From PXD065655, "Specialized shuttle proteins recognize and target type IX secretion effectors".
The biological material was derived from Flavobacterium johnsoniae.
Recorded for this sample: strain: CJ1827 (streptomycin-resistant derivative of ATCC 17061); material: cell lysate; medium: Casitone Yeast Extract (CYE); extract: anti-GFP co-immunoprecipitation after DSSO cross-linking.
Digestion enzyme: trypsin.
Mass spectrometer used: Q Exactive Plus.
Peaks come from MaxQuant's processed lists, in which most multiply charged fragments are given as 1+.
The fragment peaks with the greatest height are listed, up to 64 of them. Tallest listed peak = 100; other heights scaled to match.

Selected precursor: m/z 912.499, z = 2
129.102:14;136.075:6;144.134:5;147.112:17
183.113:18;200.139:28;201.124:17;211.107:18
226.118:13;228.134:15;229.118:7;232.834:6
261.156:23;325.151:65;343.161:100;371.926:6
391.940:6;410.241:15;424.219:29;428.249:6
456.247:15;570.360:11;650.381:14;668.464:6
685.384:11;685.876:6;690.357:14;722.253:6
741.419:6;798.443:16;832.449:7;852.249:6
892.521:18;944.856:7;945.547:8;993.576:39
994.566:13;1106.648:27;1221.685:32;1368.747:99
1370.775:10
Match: EVNIFDITGK(cam)LIYNK
Confidence: 0.75
Matched peaks:
  343.16 b3
  1368.75 y11
  325.15 b3-18
  993.58 y8
  1221.69 y10
  424.22 y3
  200.14 int. NI-28
  1106.65 y9
  261.16 y2
  211.11 b2-18
  892.52 y7
  147.11 y1
  201.12 a2
  798.44 y13^2+
  228.13 int. NI
  456.25 b4
  129.10 y1-18
  650.38 y5
  229.12 b2
  741.42 y12^2+
  428.25 a4
  136.08 Imm-Y